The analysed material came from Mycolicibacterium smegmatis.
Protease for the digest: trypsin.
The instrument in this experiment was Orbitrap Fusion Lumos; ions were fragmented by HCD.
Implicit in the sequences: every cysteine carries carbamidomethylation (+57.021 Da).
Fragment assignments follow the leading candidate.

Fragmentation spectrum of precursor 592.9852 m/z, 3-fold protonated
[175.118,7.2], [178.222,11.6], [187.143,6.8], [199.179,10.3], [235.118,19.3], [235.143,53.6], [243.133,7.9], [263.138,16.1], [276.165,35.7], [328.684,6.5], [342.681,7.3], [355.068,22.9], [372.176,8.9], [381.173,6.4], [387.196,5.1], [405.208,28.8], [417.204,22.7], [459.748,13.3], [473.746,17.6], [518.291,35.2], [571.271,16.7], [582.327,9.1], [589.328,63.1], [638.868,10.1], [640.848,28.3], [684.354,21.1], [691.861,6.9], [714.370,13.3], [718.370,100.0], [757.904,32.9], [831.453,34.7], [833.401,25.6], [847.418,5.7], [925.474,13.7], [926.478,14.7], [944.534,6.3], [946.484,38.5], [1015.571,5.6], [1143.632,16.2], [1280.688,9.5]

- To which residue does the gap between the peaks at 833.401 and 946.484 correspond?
  The gap comes to 113.083. The residue that fits is leucine or isoleucine (L/I), residue mass 113.084.

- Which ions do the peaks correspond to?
  175.118 y1; 276.165 y2; 405.208 y3; 518.291 y4; 589.328 y5; 718.370 y6; 831.453 y7; 944.534 y8; 1015.571 y9; 1143.632 y11; 1280.688 y12; 640.848 y12 2+; 757.904 y14 2+; 263.138 b2; 833.401 b8; 417.204 b8 2+; 946.484 b9; 473.746 b9 2+; 387.196 y3-H2O; 235.143 a2; 235.118 internal PH; 243.133 internal IE; 372.176 internal PHH; 571.271 internal PHHGAA

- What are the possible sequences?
  VYPHHGAALIEAIETR
Estimated probability: 99%

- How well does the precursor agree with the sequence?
  Using the theoretical m/z of 592.9846, one obtains an error of +1.1 ppm.

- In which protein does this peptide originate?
  RNA polymerase-binding transcription factor CarD (carD, A0R561), residues 10 to 25.